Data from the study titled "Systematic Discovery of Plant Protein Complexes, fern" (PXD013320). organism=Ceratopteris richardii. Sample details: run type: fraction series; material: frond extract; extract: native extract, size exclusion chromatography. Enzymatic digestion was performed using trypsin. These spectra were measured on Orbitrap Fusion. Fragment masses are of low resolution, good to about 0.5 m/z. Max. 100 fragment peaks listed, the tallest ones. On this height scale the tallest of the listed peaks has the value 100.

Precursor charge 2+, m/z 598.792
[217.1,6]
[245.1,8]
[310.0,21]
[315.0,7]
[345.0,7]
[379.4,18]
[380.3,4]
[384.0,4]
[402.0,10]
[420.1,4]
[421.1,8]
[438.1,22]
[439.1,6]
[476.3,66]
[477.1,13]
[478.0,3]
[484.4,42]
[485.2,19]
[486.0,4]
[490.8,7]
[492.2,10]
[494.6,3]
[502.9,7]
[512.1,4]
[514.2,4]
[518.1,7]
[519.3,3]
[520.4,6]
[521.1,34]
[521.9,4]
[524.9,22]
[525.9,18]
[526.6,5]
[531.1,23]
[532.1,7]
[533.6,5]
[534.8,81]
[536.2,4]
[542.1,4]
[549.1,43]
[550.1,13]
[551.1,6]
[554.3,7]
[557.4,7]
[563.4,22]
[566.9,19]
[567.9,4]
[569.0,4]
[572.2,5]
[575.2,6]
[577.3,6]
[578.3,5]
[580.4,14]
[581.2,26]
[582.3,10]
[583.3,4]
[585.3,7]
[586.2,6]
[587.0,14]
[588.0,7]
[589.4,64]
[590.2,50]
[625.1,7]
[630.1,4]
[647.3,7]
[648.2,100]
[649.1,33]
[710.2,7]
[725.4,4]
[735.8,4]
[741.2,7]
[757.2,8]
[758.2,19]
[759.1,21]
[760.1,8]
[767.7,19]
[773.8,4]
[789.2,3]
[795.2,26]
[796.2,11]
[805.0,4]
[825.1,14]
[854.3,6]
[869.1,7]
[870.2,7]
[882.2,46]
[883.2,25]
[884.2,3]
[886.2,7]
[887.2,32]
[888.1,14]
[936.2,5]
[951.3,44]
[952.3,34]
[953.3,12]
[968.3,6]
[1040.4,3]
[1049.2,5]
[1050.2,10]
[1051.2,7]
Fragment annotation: [(310.0, "y2"), (438.1, "y3"), (648.2, "y5"), (795.2, "y6"), (882.2, "y7"), (534.8, "y8++"), (563.4, "y9++"), (315.0, "b3"), (402.0, "b4"), (549.1, "b5"), (759.1, "b7"), (887.2, "b8"), (1050.2, "b9"), (420.1, "y3-H2O"), (421.1, "y3-NH3"), (384.0, "b4-H2O"), (531.1, "b5-H2O"), (741.2, "b7-H2O"), (869.1, "b8-H2O"), (870.2, "b8-NH3"), (589.4, "precursor-H2O++"), (439.1, "y3 M+1"), (532.1, "b5-H2O M+1"), (550.1, "b5 M+1"), (649.1, "y5 M+1"), (760.1, "b7 M+1"), (796.2, "y6 M+1"), (883.2, "y7 M+1"), (888.1, "b8 M+1"), (1051.2, "b9 M+1")]
Peptide candidates:
#1 AGWSM(+15.99)PLQYK	0.99
Molecular formula: C55H81N13O15S
Calculated mass: 1195.5696 Da
Backbone bonds with an ion: 8 of 9
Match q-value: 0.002
Precursor neutral mass: 1195.569 Da
Peptide ends: one end was not made by the enzyme
Order not shown by the fragments: P6-L7